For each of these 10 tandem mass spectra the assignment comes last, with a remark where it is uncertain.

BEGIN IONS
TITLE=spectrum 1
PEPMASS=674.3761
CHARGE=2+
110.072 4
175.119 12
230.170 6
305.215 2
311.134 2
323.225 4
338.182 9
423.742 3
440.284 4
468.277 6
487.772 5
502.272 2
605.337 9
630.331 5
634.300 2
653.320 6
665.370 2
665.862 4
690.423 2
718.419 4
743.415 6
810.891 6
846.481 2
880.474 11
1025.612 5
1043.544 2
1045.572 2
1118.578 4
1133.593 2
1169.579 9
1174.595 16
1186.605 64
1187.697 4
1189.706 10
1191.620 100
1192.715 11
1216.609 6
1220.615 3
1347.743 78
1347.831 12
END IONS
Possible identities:
1) (+304.21)-YHIQQAQR: 99%
Modified residues: a TMTpro tag on the N-terminus; Share of listed intensity explained: 37%; Backbone bonds with an ion: 7 of 7
Fragment ions: 110.072: imm(H) | 175.119: y1 | 305.215: whole tag | 423.742: b4(2+) | 440.284: a1 | 468.277: b1 | 487.772: b5(2+) | 502.272: y4 | 605.337: b2 | 630.331: y5 | 665.370: parent-H2O(2+) | 665.862: parent-NH3(2+) | 690.423: a3 | 718.419: b3 | 743.415: y6 | 846.481: b4 | 880.474: y7 | 1045.572: b6 | 1347.743: parent

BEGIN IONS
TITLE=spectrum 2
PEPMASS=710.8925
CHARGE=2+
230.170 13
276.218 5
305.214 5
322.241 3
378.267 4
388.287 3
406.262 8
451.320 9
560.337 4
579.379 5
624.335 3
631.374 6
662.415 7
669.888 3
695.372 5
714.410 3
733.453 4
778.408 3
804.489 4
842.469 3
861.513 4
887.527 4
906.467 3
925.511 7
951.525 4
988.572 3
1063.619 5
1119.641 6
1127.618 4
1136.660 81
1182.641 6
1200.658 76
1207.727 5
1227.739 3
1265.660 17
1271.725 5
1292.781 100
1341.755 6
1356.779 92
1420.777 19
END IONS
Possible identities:
1) (+304.21)-TM(+15.99)AAM(+15.99)QK(+304.21): 90%
Modified residues: a TMTpro tag on the N-terminus, oxidation on M2, oxidation on M5 and a TMTpro tag on K7; Share of listed intensity explained: 17%; Backbone bonds with an ion: 5 of 6; From protein: Alpha-actinin-2 (LOC103049266, A0A9F2WJN7)
Fragment ions: 305.214: whole tag | 378.267: a1 | 406.262: b1 | 451.320: y1 | 560.337: b3-CH4SO | 579.379: y2 | 624.335: b3 | 631.374: b4-CH4SO | 662.415: y3-CH4SO | 695.372: b4 | 733.453: y4-CH4SO | 778.408: b5-CH4SO | 804.489: y5-CH4SO | 906.467: b6-CH4SO | 951.525: y6-CH4SO | 1420.777: parent

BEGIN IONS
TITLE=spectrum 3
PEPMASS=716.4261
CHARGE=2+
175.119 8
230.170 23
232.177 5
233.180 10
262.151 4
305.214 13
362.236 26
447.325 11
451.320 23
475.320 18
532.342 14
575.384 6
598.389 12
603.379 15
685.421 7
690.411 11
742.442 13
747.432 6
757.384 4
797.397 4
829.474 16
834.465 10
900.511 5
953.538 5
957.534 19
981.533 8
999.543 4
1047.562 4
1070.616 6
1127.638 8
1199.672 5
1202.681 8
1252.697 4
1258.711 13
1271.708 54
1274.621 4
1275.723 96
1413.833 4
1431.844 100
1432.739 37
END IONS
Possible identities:
1) (+304.21)-GIGASGSFK(+304.21): 99%
Modified residues: a TMTpro tag on the N-terminus and a TMTpro tag on K9; Share of listed intensity explained: 53%; Backbone bonds with an ion: 8 of 8; From protein: Histone H1.10-like (LOC103059305, A0A9F2NH63)
Fragment ions: 305.214: whole tag | 362.236: b1 | 447.325: a2 | 451.320: y1 | 475.320: b2 | 532.342: b3 | 575.384: a4 | 598.389: y2 | 603.379: b4 | 685.421: y3 | 690.411: b5 | 742.442: y4 | 747.432: b6 | 829.474: y5 | 834.465: b7 | 900.511: y6 | 953.538: a8 | 957.534: y7 | 981.533: b8 | 1070.616: y8 | 1431.844: parent

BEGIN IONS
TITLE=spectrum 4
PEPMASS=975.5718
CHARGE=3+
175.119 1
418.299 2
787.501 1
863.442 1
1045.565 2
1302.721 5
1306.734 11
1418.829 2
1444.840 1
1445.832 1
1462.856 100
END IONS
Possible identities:
1) (+304.21)-EK(+304.21)AANNLIVLGREEAGAEK(+304.21): 45%
Fragment ions: 1444.840: b8-H2O | 1445.832: b8-NH3 | 1462.856: b8

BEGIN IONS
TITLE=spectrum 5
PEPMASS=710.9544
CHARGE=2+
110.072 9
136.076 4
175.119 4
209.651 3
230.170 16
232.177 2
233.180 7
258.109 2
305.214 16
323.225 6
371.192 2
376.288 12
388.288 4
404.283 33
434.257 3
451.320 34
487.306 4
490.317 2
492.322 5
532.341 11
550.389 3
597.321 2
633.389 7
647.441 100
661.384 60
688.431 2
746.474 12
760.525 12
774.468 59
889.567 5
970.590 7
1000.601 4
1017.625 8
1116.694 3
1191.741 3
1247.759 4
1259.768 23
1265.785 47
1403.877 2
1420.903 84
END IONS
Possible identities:
1) (+304.21)-VQEIPVK(+304.21): 99%
Modified residues: a TMTpro tag on the N-terminus and a TMTpro tag on K7; Share of listed intensity explained: 75%; Backbone bonds with an ion: 6 of 6; From protein: non-specific serine/threonine protein kinase (LOC103055966, A0A9F2RC33)
Fragment ions: 258.109: int. QE | 305.214: whole tag | 371.192: int. QEI | 376.288: a1 | 404.283: b1 | 451.320: y1 | 532.341: b2 | 550.389: y2 | 633.389: a3 | 647.441: y3 | 661.384: b3 | 746.474: a4 | 760.525: y4 | 774.468: b4 | 889.567: y5 | 970.590: b6 | 1000.601: y6-NH3 | 1017.625: y6 | 1420.903: parent

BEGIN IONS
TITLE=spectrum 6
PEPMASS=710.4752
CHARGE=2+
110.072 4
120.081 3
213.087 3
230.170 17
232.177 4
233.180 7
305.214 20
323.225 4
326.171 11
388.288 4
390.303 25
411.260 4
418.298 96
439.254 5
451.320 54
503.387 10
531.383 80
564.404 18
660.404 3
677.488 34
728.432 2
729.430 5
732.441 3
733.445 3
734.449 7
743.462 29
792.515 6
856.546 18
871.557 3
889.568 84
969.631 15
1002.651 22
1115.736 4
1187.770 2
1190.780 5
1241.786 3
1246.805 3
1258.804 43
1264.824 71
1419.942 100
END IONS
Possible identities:
1) (+304.21)-LLPDLIK(+304.21): 99%
Modified residues: a TMTpro tag on the N-terminus and a TMTpro tag on K7; Share of listed intensity explained: 76%; Backbone bonds with an ion: 6 of 6; From protein: glutamine--fructose-6-phosphate transaminase (isomerizing) (LOC103048339, A0A9F2R8W1)
Fragment ions: 213.087: int. PD | 305.214: whole tag | 326.171: int. LPD | 390.303: a1 | 418.298: b1 | 439.254: int. LPDL | 451.320: y1 | 503.387: a2 | 531.383: b2 | 564.404: y2 | 677.488: y3 | 743.462: b4 | 792.515: y4 | 856.546: b5 | 871.557: y5-H2O | 889.568: y5 | 969.631: b6 | 1002.651: y6 | 1419.942: parent

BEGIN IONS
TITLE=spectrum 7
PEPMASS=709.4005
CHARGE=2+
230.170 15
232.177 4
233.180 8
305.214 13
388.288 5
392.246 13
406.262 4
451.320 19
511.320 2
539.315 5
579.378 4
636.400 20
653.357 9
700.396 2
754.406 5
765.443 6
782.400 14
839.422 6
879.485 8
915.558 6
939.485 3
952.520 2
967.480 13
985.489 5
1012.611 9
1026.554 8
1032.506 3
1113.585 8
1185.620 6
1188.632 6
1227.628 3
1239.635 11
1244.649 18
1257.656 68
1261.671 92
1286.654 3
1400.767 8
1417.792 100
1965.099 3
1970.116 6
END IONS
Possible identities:
1) (+304.21)-SFNEGQK(+304.21): 99%
Modified residues: a TMTpro tag on the N-terminus and a TMTpro tag on K7; Share of listed intensity explained: 46%; Backbone bonds with an ion: 6 of 6; From protein: Protein SGT1 homolog (SUGT1, A0A9F5N450)
Fragment ions: 305.214: whole tag | 392.246: b1 | 451.320: y1 | 511.320: a2 | 539.315: b2 | 579.378: y2 | 636.400: y3 | 653.357: b3 | 700.396: parent-H2O(2+) | 754.406: a4 | 765.443: y4 | 782.400: b4 | 839.422: b5 | 879.485: y5 | 939.485: a6 | 967.480: b6 | 1026.554: y6 | 1417.792: parent

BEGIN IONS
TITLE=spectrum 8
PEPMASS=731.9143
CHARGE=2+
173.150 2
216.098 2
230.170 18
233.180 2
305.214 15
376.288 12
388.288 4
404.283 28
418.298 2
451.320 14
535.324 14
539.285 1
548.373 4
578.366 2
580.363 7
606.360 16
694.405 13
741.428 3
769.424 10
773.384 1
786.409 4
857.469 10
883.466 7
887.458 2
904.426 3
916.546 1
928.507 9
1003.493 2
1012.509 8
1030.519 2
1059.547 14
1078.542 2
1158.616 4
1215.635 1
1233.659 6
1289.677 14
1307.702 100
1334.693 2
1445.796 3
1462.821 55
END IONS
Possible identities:
1) (+304.21)-VMAYNEK(+304.21): 99%
Modified residues: a TMTpro tag on the N-terminus and a TMTpro tag on K7; Share of listed intensity explained: 57%; Backbone bonds with an ion: 6 of 6; From protein: Titin (TTN, A0A9F5I8Y1)
Fragment ions: 305.214: whole tag | 376.288: a1 | 404.283: b1 | 451.320: y1 | 535.324: b2 | 578.366: a3 | 580.363: y2 | 606.360: b3 | 694.405: y3 | 741.428: a4 | 769.424: b4 | 857.469: y4 | 883.466: b5 | 928.507: y5 | 1012.509: b6 | 1059.547: y6 | 1462.821: parent

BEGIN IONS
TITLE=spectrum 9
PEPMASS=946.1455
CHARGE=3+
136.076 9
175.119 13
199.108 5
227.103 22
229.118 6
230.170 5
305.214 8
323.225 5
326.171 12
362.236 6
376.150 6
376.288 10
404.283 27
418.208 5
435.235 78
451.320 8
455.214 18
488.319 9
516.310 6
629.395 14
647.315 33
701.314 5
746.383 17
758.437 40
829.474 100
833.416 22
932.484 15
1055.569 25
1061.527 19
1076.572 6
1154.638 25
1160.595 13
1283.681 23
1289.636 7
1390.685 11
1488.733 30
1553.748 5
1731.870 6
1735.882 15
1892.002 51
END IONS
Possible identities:
1) (+304.21)-GPGLEAPEVEYTEVEVSVPDPYR: 99%
Modified residues: a TMTpro tag on the N-terminus; Share of listed intensity explained: 77%; Backbone bonds with an ion: 18 of 22; From protein: Platelet endothelial cell adhesion molecule (PECAM1, A0A9F2QZG0)
Fragment ions: 136.076: imm(Y) | 175.119: y1 | 199.108: int. PE-CO | 227.103: int. PE | 229.118: int. EV | 305.214: whole tag | 326.171: int. PEV | 362.236: b1 | 376.150: int. DPY | 418.208: y3-NH3 | 435.235: y3 | 455.214: int. PEVE | 488.319: a3 | 516.310: b3 | 629.395: b4 | 647.315: y5 | 746.383: y6 | 758.437: b5 | 829.474: b6 | 833.416: y7 | 932.484: y8 | 1055.569: b8 | 1061.527: y9 | 1154.638: b9 | 1160.595: y10 | 1283.681: b10 | 1289.636: y11 | 1390.685: y12 | 1553.748: y13

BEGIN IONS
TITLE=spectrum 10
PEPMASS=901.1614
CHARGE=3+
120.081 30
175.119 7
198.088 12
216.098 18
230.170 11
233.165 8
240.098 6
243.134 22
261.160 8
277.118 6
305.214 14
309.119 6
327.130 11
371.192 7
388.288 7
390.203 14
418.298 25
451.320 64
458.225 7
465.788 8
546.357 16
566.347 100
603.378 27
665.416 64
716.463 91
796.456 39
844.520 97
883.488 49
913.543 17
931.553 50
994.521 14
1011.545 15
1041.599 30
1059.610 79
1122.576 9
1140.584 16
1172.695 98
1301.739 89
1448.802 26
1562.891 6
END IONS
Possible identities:
1) (+304.21)-LQGLQSQLEFLEQSMVDK(+304.21): 99%
Modified residues: a TMTpro tag on the N-terminus and a TMTpro tag on K18; Share of listed intensity explained: 95%; Backbone bonds with an ion: 17 of 17; From protein: Unconventional myosin-XVIIIa-like (LOC103067365, A0A9F2WHY3)
Fragment ions: 120.081: imm(F) | 198.088: int. QS-H2O | 216.098: int. QS | 233.165: int. FL-CO | 243.134: int. LE | 261.160: int. FL | 277.118: int. EF | 305.214: whole tag | 371.192: int. QLE | 390.203: int. LEF | 418.298: b1 | 451.320: y1 | 458.225: int. SQLE | 546.357: b2 | 566.347: y2 | 603.378: b3 | 665.416: y3 | 716.463: b4 | 796.456: y4 | 844.520: b5 | 883.488: y5 | 913.543: b6-H2O | 931.553: b6 | 994.521: y6-NH3 | 1011.545: y6 | 1041.599: b7-H2O | 1059.610: b7 | 1122.576: y7-H2O | 1140.584: y7 | 1172.695: b8 | 1301.739: b9 | 1448.802: b10

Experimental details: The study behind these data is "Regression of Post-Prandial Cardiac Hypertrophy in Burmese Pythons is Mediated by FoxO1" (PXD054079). The sample analysed here came from Python bivittatus. Digestion was done with trypsin. Acquisition instrument: Q Exactive HF-X. The software merged each recognised isotope cluster into one peak at charge 1.